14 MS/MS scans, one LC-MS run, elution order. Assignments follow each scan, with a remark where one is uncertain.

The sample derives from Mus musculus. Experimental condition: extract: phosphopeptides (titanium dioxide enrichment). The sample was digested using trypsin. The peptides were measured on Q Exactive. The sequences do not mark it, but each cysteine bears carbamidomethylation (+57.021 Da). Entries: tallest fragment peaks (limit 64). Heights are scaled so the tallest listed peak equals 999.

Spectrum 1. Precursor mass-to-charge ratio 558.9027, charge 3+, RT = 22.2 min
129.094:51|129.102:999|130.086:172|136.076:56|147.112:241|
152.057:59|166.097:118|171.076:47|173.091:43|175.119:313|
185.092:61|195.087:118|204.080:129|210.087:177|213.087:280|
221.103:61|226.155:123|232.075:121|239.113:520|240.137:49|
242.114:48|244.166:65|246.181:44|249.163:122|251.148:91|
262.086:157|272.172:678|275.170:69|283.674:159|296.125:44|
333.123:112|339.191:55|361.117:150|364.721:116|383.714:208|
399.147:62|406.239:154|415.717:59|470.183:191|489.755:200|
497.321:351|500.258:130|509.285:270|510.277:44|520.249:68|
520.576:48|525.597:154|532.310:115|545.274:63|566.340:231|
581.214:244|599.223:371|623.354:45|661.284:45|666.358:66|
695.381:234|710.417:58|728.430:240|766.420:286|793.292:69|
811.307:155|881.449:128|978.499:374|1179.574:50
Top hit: HTCAEPDAES(+79.97)PKPR, very high
Molecular formula: C65H104N21O27PS
Calculated mass: 1673.6869 Da
Backbone bonds with an ion: 8 of 13
Order taken from the database: H1-T2, P6-D7, A8-S10, P11-K12
Fragment annotation: y1 at 175.119, internal PD-CO at 185.092, internal CA-CO at 204.080, internal PD at 213.087, b2-H2O at 221.103, internal PK at 226.155, internal CA at 232.075, b2 at 239.113, y4²⁺ at 249.163, internal TC at 262.086, y2 at 272.172, y5-H3PO4²⁺ at 283.674, internal TCA at 333.123, internal CAE at 361.117, y7-H3PO4²⁺ at 383.714, b3 at 399.147, b4 at 470.183, y9-H3PO4²⁺ at 489.755, y4 at 497.321, y5-H3PO4 at 566.340, b5-H2O at 581.214, b5 at 599.223, y6-H3PO4 at 695.381, y7-H3PO4 at 766.420, b7-H2O at 793.292, b7 at 811.307, y8-H3PO4 at 881.449, y9-H3PO4 at 978.499

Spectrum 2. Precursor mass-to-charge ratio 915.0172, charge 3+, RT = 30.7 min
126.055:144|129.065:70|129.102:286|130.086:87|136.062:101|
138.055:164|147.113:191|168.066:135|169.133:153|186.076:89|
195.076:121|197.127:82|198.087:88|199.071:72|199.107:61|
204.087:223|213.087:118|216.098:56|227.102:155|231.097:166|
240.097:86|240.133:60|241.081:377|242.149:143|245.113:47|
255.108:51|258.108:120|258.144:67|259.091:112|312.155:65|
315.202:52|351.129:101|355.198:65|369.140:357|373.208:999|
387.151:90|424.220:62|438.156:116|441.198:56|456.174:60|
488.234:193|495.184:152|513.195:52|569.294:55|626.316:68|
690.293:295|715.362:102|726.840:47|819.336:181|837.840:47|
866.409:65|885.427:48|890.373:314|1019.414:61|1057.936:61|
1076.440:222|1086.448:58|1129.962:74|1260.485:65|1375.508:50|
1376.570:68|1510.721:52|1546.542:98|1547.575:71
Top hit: EEQSGPVDEKGNDS(+79.97)DGEAESDDPEK, very high
Molecular formula: C104H160N29O56P
Calculated mass: 2742.0301 Da
Backbone bonds with an ion: 10 of 24
Order taken from the database: S4-D15, S20-D21, P23-E24
Fragment annotation: y1-H2O at 129.102, y1-NH3 at 130.086, y1 at 147.113, internal PV-CO at 169.133, internal PV at 197.127, internal QS-H2O at 198.087, internal PE-CO at 199.107, internal DP at 213.087, internal QS at 216.098, internal PE at 227.102, a2 at 231.097, internal EQ-H2O at 240.097, b2-H2O at 241.081, internal EQ at 258.108, y2-H2O at 258.144, b2 at 259.091, internal PVD at 312.155, y3-H2O at 355.198, b3-H2O at 369.140, y3 at 373.208, b3 at 387.151, internal PVDE at 441.198, b4-H2O at 456.174, y4 at 488.234, b5-H2O at 513.195, internal PVDEK at 569.294, internal PVDEKG at 626.316, y6 at 690.293, y7 at 819.336, y16-H3PO4²⁺ at 837.840, y8 at 890.373, y9 at 1019.414, y20-H3PO4²⁺ at 1057.936, y10 at 1076.440, y21-H3PO4²⁺ at 1086.448, y22-H3PO4²⁺ at 1129.962, y12-H3PO4 at 1260.485, y13-H3PO4 at 1375.508

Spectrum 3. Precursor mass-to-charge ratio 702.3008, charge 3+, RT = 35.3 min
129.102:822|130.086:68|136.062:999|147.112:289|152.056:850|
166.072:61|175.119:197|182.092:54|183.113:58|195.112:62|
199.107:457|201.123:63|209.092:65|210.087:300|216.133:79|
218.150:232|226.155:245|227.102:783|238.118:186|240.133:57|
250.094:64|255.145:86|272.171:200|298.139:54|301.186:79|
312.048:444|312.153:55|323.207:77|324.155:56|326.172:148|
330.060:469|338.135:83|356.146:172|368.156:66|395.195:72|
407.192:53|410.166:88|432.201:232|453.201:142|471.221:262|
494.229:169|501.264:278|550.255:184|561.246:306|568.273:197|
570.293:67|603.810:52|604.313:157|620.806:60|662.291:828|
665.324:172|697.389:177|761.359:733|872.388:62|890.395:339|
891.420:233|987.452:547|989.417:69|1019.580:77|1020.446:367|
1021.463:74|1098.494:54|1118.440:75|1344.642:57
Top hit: KSEGS(+79.97)PPPEEPEVTECPR, high
Molecular formula: C84H134N23O36PS
Calculated mass: 2103.8820 Da
Backbone bonds with an ion: 9 of 17
Order taken from the database: K1-S2, E3-E10
Fragment annotation: y1 at 175.119, b2-NH3 at 199.107, b2 at 216.133, y2-NH3 at 255.145, y2 at 272.171, internal PPE at 324.155, internal PEV at 326.172, internal PEE-H2O at 338.135, internal PEE at 356.146, y3 at 432.201, b5-H3PO4 at 471.221, y8²⁺ at 494.229, y4 at 561.246, b6-H3PO4 at 568.273, y5 at 662.291, b7-H3PO4 at 665.324, y6 at 761.359, y7-H2O at 872.388, y7 at 890.395, b9-H3PO4 at 891.420, y8 at 987.452, y9-H2O at 1098.494, b10 at 1118.440

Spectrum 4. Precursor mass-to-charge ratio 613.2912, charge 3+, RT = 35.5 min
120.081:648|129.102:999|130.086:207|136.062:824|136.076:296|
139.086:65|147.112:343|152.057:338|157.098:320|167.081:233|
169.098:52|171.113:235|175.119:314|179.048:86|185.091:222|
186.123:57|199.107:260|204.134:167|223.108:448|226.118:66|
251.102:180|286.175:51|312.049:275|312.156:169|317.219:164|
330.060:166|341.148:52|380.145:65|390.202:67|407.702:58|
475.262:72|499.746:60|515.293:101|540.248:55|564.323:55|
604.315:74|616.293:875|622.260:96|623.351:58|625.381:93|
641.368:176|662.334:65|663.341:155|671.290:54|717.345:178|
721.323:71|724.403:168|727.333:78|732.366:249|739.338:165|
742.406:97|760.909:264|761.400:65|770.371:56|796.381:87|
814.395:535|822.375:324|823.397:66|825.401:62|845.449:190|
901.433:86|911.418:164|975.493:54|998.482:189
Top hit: KGS(+79.97)LSSVTPSPTPENEK, low / KGSLS(+79.97)SVTPSPTPENEK, very low / KGSLSS(+79.97)VTPSPTPENEK, very low
Fragment annotation (best match): y1-H2O at 129.102, y1-NH3 at 130.086, y1 at 147.112, b2-NH3 at 169.098, b2 at 186.123, internal PEN at 341.148, y3 at 390.202, y7²⁺ at 407.702, y9²⁺ at 499.746, y5 at 616.293, b6-H2O at 622.260, b7-H3PO4 at 641.368, y6 at 717.345, b7-H2O at 721.323, b7 at 739.338, b8-H3PO4 at 742.406, y7-H2O at 796.381, y7 at 814.395, b8-H2O at 822.375, y8 at 901.433, y9 at 998.482

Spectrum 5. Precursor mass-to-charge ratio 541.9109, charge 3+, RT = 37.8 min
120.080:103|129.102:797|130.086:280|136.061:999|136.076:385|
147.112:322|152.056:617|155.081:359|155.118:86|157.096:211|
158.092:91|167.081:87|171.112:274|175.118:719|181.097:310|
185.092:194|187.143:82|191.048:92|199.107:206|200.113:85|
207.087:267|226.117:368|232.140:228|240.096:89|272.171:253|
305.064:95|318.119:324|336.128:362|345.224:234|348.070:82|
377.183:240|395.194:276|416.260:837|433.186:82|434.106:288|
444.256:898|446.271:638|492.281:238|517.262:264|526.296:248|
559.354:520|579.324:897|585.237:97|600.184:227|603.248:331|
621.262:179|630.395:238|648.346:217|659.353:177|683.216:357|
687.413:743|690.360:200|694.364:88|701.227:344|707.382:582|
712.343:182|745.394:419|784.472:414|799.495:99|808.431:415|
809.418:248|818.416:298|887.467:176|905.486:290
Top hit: HS(+79.97)EPSTPTQYGALR, very high
Molecular formula: C66H103N20O26P
Calculated mass: 1622.7090 Da
Backbone bonds with an ion: 8 of 13
Order taken from the database: H1-S2, P4-T6, G11-L13
Fragment annotation: imm. Y at 136.076, y1-NH3 at 158.092, y1 at 175.118, b2-H3PO4 at 207.087, b2 at 305.064, b3-H3PO4 at 336.128, y4 at 416.260, b4-H3PO4 at 433.186, b3 at 434.106, y5 at 579.324, b5-H2O at 600.184, b6-H3PO4 at 621.262, y6-NH3 at 690.360, b6-H2O at 701.227, y6 at 707.382, y7 at 808.431, y8-H2O at 887.467, y8 at 905.486

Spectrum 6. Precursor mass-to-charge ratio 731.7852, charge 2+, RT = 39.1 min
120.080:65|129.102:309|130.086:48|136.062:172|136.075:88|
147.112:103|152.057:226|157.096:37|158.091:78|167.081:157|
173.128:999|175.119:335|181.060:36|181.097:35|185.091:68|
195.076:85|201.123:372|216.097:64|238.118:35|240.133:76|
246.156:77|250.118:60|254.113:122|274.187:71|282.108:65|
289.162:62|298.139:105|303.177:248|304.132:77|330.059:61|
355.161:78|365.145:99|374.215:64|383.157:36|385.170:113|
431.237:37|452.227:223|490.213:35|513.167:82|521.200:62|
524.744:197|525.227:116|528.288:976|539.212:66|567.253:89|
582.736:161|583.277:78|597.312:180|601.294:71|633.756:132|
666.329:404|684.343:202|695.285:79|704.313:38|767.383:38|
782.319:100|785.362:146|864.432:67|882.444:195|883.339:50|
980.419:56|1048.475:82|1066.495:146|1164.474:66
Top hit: SLDS(+79.97)PTSS(+79.97)PGAGAR, very high
Molecular formula: C52H89N17O28P2
Calculated mass: 1461.5538 Da
Backbone bonds with an ion: 10 of 13
Order taken from the database: S1-L2, D3-S4, P5-T6
Fragment annotation: y1-NH3 at 158.091, a2 at 173.128, y1 at 175.119, b2 at 201.123, y2 at 246.156, b3-H2O at 298.139, y3 at 303.177, y4 at 374.215, b4-H3PO4 at 385.170, y5 at 431.237, y11-H3PO4²⁺ at 525.227, y6 at 528.288, y12-H3PO4²⁺ at 582.736, b6-H3PO4 at 583.277, y7-H3PO4 at 597.312, y8-H3PO4 at 684.343, y7 at 695.285, y8 at 782.319, y10-H3PO4 at 882.444, y10 at 980.419, y12-H3PO4 at 1164.474

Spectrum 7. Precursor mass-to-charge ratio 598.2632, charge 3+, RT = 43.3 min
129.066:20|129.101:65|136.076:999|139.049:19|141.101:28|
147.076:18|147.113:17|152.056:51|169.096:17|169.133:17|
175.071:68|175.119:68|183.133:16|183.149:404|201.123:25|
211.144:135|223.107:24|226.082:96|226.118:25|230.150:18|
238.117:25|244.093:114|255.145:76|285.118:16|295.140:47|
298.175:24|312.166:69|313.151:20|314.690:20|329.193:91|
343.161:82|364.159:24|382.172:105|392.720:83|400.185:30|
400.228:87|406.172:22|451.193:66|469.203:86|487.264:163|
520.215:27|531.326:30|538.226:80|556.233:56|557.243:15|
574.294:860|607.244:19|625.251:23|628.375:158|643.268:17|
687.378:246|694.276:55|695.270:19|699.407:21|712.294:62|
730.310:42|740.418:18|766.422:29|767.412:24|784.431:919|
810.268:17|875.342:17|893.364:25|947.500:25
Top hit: SSS(+79.97)VGSSSSYPISSAGPR, very low / SSSVGSS(+79.97)SSYPISSAGPR, very low / SSSVGSSS(+79.97)SYPISSAGPR, very low / SSSVGS(+79.97)SSSYPISSAGPR, very low
Fragment annotation (best match): internal AG at 129.066, imm. Y at 136.076, a2 at 147.076, b2 at 175.071, y1 at 175.119, internal PI-CO at 183.149, internal IS at 201.123, internal PI at 211.144, internal AGP at 226.118, b3-H3PO4 at 244.093, y2-NH3 at 255.145, internal PIS at 298.175, y3-NH3 at 312.166, internal SAGP at 313.151, y3 at 329.193, b4-H3PO4 at 343.161, y8²⁺ at 392.720, b5-H3PO4 at 400.185, y4 at 400.228, y5 at 487.264, y6 at 574.294, y7 at 687.378, y8-H2O at 766.422, y8-NH3 at 767.412, y8 at 784.431, y9 at 947.500

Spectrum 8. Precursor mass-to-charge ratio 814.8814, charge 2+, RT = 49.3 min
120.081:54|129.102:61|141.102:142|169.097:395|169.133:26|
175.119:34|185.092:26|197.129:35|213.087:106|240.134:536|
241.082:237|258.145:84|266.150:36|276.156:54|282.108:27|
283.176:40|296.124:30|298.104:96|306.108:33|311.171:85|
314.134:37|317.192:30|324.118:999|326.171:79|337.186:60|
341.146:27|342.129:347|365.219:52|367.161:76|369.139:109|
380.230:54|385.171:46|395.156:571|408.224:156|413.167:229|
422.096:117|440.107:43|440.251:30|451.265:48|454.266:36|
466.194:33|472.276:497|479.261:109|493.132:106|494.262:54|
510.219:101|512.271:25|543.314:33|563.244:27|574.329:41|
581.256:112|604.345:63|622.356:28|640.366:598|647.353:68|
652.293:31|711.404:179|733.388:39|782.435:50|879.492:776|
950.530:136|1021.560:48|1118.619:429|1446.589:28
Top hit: (+42.01)-S(+79.97)ETAPAAPAAPAPVEK, high / (+42.01)-SET(+79.97)APAAPAAPAPVEK, very low
Molecular formula: C68H110N17O27P
Calculated mass: 1627.7495 Da
Backbone bonds with an ion: 11 of 15
Order taken from the database: S1-T3, P13-V14, E15-K16
Fragment annotation (best match): y1-H2O at 129.102, internal AP-CO at 141.102, internal AP at 169.097, internal PV-CO at 169.133, internal PV at 197.129, internal APA at 240.134, b2-H3PO4 at 241.082, y2-H2O at 258.145, internal PAP at 266.150, y2 at 276.156, internal APAA at 311.171, internal PVE at 326.171, internal PAAP at 337.186, b3-H3PO4 at 342.129, internal PAPV at 365.219, internal PAAPA at 408.224, b4-H3PO4 at 413.167, b3-H2O at 422.096, b3 at 440.107, y9²⁺ at 440.251, y4-H2O at 454.266, y4 at 472.276, internal PAAPAA at 479.261, b4-H2O at 493.132, internal PAPVE at 494.262, b5-H3PO4 at 510.219, y5 at 543.314, b6-H3PO4 at 581.256, y6-H2O at 622.356, y6 at 640.366, b7-H3PO4 at 652.293, y7 at 711.404, y8 at 782.435, y9 at 879.492, y10 at 950.530, y11 at 1021.560, y12 at 1118.619

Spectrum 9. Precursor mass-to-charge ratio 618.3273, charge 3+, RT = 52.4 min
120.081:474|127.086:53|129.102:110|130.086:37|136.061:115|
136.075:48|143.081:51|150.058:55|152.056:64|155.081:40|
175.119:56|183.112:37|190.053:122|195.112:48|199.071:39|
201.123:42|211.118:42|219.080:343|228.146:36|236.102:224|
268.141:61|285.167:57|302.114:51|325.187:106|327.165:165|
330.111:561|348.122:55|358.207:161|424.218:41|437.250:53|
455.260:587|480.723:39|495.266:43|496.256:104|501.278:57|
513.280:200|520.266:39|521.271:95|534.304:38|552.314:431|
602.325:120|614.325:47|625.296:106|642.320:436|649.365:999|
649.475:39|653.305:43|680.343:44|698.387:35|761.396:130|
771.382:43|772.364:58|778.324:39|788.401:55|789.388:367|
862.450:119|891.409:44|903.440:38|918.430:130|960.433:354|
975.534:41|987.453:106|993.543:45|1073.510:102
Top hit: ARPTS(+79.97)AGGLSLLPPPPGGK, moderate / ARPT(+79.97)SAGGLSLLPPPPGGK, very low
Fragment annotation (best match): internal PG-CO at 127.086, y1-H2O at 129.102, y1-NH3 at 130.086, internal PG at 155.081, internal LS-H2O at 183.112, internal PP at 195.112, internal LS at 201.123, b2-NH3 at 211.118, b2 at 228.146, y7²⁺ at 325.187, y4 at 358.207, y5 at 455.260, b10-H2O²⁺ at 480.723, b5-H3PO4 at 495.266, y6 at 552.314, y7 at 649.365, b8-H3PO4 at 680.343, b8 at 778.324, b16-NH3²⁺ at 788.401, b9 at 891.409, b10-H2O at 960.433, b11-H3PO4 at 993.543, b11-H2O at 1073.510

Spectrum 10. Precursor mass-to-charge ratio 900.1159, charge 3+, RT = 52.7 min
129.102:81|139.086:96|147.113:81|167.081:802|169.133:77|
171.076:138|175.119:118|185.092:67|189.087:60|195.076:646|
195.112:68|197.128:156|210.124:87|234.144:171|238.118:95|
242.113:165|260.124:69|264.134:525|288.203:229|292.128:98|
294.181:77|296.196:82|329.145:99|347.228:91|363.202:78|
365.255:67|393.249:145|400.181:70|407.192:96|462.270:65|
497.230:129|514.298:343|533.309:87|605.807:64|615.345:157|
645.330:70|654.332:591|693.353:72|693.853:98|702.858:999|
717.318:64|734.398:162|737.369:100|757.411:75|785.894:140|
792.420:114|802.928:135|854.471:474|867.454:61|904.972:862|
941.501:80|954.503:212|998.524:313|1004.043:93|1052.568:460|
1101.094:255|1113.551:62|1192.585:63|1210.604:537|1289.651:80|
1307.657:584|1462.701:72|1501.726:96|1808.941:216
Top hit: TSAAS(+79.97)PPVVPSAEQPRPIVEEELSK, high
Molecular formula: C114H189N30O43P
Calculated mass: 2697.3262 Da
Backbone bonds with an ion: 10 of 24
Order taken from the database: T1-S2, A4-S5, P10-E22
Fragment annotation: y1-H2O at 129.102, y1 at 147.113, b2-H2O at 171.076, b2 at 189.087, y2 at 234.144, b3-H2O at 242.113, b3 at 260.124, internal PPV at 294.181, internal PVV at 296.196, internal AEQ at 329.145, y3 at 347.228, internal PPVV at 393.249, b5-H3PO4 at 400.181, b6-H3PO4 at 497.230, b8-H3PO4 at 693.353, b9-H3PO4 at 792.420, parent-H3PO4³⁺ at 867.454, y16²⁺ at 904.972, y17²⁺ at 954.503, b20-H3PO4²⁺ at 998.524, y18²⁺ at 1004.043, y19²⁺ at 1052.568, y20²⁺ at 1101.094, y16 at 1808.941

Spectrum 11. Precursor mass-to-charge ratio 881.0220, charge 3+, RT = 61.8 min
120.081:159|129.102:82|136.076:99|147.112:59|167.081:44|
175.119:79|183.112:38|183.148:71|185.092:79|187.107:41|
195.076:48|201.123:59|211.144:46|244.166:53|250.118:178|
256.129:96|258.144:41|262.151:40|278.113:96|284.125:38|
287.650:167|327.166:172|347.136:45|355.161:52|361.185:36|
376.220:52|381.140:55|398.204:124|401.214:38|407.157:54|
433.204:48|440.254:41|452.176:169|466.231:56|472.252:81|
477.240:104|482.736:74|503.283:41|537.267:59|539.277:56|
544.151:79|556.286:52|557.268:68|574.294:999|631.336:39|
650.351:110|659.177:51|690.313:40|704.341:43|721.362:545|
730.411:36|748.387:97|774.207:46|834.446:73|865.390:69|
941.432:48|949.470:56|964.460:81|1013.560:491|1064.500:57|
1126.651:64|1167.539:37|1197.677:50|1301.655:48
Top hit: NYS(+79.97)ETIEVDDSDEDDIFPTNSR, low / NYSETIEVDDS(+79.97)DEDDIFPTNSR, very low / NYSET(+79.97)IEVDDSDEDDIFPTNSR, very low
Fragment annotation (best match): imm. F at 120.081, imm. Y at 136.076, y1 at 175.119, a2 at 250.118, y2 at 262.151, b2 at 278.113, y5²⁺ at 287.650, b3-H3PO4 at 347.136, y6²⁺ at 361.185, y8-H2O²⁺ at 466.231, y4 at 477.240, y5-H2O at 556.286, y5-NH3 at 557.268, y5 at 574.294, b6-H3PO4 at 690.313, y6-NH3 at 704.341, y6 at 721.362, y7 at 834.446, y8 at 949.470, y9 at 1064.500

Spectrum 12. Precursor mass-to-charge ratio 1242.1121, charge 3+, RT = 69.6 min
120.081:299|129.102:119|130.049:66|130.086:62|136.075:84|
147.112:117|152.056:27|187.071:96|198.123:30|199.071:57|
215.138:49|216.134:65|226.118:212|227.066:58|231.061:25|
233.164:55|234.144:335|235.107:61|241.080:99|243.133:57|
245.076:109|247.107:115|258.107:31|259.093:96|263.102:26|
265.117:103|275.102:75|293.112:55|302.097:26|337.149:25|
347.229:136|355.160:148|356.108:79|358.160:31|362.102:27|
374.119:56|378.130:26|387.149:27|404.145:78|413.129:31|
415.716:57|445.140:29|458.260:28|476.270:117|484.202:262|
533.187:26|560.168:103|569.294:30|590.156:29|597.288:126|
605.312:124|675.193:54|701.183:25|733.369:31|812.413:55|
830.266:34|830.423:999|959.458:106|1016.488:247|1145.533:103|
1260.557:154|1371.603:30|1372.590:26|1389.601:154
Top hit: EYEEDDDDEYDS(+79.97)EMDDFIEDEGEPQEEISK, moderate / EYEEDDDDEY(+79.97)DSEMDDFIEDEGEPQEEISK, very low
Fragment annotation (best match): imm. F at 120.081, y1-H2O at 129.102, y1-NH3 at 130.086, imm. Y at 136.075, y1 at 147.112, internal EG at 187.071, internal PQ-CO at 198.123, internal IE-CO at 215.138, y2-H2O at 216.134, internal PQ at 226.118, internal ED-H2O at 227.066, internal DD at 231.061, y2 at 234.144, internal DF-CO at 235.107, internal EE-H2O at 241.080, internal IE at 243.133, internal ED at 245.076, internal QE at 258.107, internal EE at 259.093, internal DF at 263.102, a2 at 265.117, b2-H2O at 275.102, b2 at 293.112, internal DEG at 302.097, internal EPQ-H2O at 337.149, y3 at 347.229, internal EPQ at 355.160, internal EED-H2O at 356.108, internal IED at 358.160, internal MDD at 362.102, internal EED at 374.119, internal DDF at 378.130, internal QEE at 387.149, b3-H2O at 404.145, y7²⁺ at 415.716, y4-H2O at 458.260, y4 at 476.270, internal EPQE at 484.202, b4-H2O at 533.187, internal PQEEI at 597.288, y5 at 605.312, y6 at 733.369, y7-H2O at 812.413, y7 at 830.423, y8 at 959.458, y9 at 1016.488, y10 at 1145.533, y11 at 1260.557, y12 at 1389.601

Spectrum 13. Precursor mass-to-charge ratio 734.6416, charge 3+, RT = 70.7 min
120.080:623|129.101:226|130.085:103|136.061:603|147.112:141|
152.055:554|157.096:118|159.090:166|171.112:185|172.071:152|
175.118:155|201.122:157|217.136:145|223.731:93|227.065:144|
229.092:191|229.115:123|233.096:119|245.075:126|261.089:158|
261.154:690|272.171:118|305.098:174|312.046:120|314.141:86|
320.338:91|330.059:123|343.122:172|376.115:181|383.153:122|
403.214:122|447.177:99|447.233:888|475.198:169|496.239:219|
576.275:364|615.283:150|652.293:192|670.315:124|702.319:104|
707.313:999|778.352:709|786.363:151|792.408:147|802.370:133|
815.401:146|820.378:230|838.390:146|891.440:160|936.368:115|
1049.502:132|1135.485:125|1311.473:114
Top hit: S(+79.97)PESLSSPAMEDLAMEWGGK, low / SPESLSS(+79.97)PAMEDLAMEWGGK, very low / SPES(+79.97)LSSPAMEDLAMEWGGK, very low
Fragment annotation (best match): y1-H2O at 129.101, y1-NH3 at 130.085, y1 at 147.112, imm. W at 159.090, internal SL at 201.122, internal ED-H2O at 227.065, internal DL at 229.115, internal ME-CO at 233.096, internal ED at 245.075, internal ME at 261.089, y3 at 261.154, internal MED at 376.115, b4-H3PO4 at 383.153, y4 at 447.233, b5-H3PO4 at 496.239, y5 at 576.275, y6 at 707.313, y7 at 778.352, b9-H3PO4 at 838.390, y8 at 891.440, b9 at 936.368, b12 at 1311.473

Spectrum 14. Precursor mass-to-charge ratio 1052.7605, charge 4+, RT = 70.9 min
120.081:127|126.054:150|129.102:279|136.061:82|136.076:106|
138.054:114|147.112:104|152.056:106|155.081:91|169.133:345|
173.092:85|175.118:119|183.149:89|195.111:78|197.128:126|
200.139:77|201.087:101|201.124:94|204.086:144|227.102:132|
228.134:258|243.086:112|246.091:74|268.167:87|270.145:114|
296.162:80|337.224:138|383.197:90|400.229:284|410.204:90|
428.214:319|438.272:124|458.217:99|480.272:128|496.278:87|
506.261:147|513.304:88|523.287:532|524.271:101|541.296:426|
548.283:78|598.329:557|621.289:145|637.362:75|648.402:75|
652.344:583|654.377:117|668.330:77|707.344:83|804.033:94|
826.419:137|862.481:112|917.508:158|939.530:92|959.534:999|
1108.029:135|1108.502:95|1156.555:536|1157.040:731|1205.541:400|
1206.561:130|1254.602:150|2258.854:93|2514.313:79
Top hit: EALNIIGDISTSTVSTPVPPPVDDTWLQNTSGHS(+79.97)PTPQR, very low / EALNIIGDISTSTVSTPVPPPVDDTWLQNTS(+79.97)GHSPTPQR, very low / EALNIIGDISTSTVSTPVPPPVDDTWLQNT(+79.97)SGHSPTPQR, very low / EALNIIGDISTSTVSTPVPPPVDDT(+79.97)WLQNTSGHSPTPQR, very low
Fragment annotation (best match): internal PV-CO at 169.133, a2 at 173.092, y1 at 175.118, internal PP at 195.111, internal PV at 197.128, internal LN-CO at 200.139, b2 at 201.087, internal IS at 201.124, internal LN at 228.134, b3-H2O at 296.162, y3-NH3 at 383.197, y3 at 400.229, b4-H2O at 410.204, b4 at 428.214, internal PPPVD at 506.261, a5 at 513.304, b5-H2O at 523.287, b5-NH3 at 524.271, b5 at 541.296, y5 at 598.329, internal PPPVDD at 621.289, b6-NH3 at 637.362, b6 at 654.377, y21³⁺ at 804.033, b8 at 826.419, y20-H3PO4²⁺ at 1108.029, y19²⁺ at 1108.502, y21-H3PO4²⁺ at 1156.555, y21²⁺ at 1205.541, y23-H3PO4²⁺ at 1254.602